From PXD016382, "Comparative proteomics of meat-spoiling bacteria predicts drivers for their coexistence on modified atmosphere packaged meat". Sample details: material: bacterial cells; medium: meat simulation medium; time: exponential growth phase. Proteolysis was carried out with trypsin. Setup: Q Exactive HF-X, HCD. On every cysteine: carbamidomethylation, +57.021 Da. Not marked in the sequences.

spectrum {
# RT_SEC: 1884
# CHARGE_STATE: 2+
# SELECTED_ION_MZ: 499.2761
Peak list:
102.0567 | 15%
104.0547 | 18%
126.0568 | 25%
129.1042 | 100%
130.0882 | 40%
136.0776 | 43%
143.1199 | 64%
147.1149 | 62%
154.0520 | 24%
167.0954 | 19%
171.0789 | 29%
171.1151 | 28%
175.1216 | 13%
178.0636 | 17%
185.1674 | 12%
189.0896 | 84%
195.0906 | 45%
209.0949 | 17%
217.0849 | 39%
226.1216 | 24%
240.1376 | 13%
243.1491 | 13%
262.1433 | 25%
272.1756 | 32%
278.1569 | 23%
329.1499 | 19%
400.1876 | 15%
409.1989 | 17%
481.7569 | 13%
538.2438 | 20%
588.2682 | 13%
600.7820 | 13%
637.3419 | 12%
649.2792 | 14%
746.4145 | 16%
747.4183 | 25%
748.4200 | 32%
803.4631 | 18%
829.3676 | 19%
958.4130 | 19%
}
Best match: GHESLLVDK
Estimated probability: 0.99
Calculated monoisotopic mass: 996.5240 Da | Intensity explained: 31% | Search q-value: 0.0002 | Source protein: DUF72 domain-containing protein (RAK27_11230, A0AAW9JUH2) | Position in protein: 11-19 | Organism: Carnobacterium maltaromaticum
Assignments:
147.1149 → y1
262.1433 → y2
803.4631 → y7
195.0906 → b2
637.3419 → b6
129.1042 → y1-18
130.0882 → y1-17
167.0954 → a2
102.0567 → immonium E